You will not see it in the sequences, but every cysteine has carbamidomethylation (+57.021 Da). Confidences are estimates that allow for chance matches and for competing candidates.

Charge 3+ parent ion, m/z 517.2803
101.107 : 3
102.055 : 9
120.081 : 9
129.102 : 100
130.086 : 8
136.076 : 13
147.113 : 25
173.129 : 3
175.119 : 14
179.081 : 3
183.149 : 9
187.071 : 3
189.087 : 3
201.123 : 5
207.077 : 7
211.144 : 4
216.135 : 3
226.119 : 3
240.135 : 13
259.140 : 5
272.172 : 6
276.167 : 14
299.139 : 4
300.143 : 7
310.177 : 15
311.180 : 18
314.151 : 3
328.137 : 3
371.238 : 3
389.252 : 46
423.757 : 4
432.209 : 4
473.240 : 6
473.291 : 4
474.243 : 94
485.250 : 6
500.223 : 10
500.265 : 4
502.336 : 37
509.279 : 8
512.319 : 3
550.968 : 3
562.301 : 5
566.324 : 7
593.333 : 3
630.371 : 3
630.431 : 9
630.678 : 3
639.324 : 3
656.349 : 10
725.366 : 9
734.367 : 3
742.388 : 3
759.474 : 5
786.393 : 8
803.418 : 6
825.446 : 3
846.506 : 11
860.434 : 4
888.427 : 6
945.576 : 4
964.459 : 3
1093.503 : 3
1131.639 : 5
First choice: unassigned

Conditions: This sample is of Borreliella burgdorferi origin. Cultured spirochetes; membrane proteins enriched by surface biotinylation, total proteome fractionated by high pH reversed-phase chromatography; tryptic digests analysed by LC-MS/MS (Q Exactive and other instruments). Conditions of this sample: run type: fraction series; strain: B31-5A4; extract: total proteome, high pH reversed-phase fractionation; fraction: fraction 4.